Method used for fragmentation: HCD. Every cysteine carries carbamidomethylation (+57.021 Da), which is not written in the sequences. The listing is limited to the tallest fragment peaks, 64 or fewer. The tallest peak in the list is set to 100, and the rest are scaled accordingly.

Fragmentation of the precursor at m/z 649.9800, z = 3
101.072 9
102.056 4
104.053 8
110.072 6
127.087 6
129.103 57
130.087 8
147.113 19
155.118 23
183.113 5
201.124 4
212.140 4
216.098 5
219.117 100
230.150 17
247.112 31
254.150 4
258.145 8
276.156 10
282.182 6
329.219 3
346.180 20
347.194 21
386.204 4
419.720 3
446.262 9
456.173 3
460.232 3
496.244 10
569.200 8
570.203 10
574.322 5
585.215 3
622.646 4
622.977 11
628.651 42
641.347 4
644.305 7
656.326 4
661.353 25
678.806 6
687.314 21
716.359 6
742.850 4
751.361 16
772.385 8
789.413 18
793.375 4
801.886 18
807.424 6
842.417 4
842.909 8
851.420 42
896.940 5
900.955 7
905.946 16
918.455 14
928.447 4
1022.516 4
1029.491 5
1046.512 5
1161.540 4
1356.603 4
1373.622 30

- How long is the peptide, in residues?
  Its length is 17 residues.

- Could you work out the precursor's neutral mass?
  1946.918 Da = 3 × (m/z − 1.00728).

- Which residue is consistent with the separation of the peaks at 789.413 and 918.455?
  The match is glutamate (E): gap 129.042, residue mass 129.043.

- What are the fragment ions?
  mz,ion
219.117,a2+
129.103,y1-H2O+
628.651,precursor-CH4SO+++
851.420,y15++
247.112,b2+
1373.622,y12+
661.353,y6+
687.314,y12++
347.194,y3+
346.180,b3+
147.113,y1+
801.886,y14++
789.413,y7+
230.150,int TK
751.361,y13++
918.455,y8+
276.156,y2+
446.262,y4+
101.072,imm(Q)
130.087,y1-NH3+
842.909,y15-NH3++
258.145,y2-H2O+
772.385,y7-NH3+
104.053,imm(M)
644.305,b11++
900.955,y16++
678.806,b12-H2O++
282.182,b3-CH4SO+
216.098,int QS
1046.512,y9+
574.322,y5+
183.113,b2-CH4SO+
1029.491,y9-NH3+
793.375,y14-NH3++
102.056,imm(E)
1161.540,y10+
1356.603,b12-H2O+
386.204,y7-H2O++
842.417,y15-H2O++
201.124,int VT
212.140,int TK-H2O
456.173,int PDDQ
329.219,int VTK
585.215,int PDDQE

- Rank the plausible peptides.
  M[Oxidation]VVTKPDDQEQSQVAEK (confidence 90%)

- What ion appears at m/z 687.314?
  Peak m/z 687.314 -> y12++: the last 12 residues (PDDQEQSQVAEK), charge 2+.

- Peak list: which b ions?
  b2, b3 and b11.

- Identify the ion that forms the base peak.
  The signal at m/z 219.117 corresponds to a2+, namely the first 2 residues (MV), charge 1+, minus CO.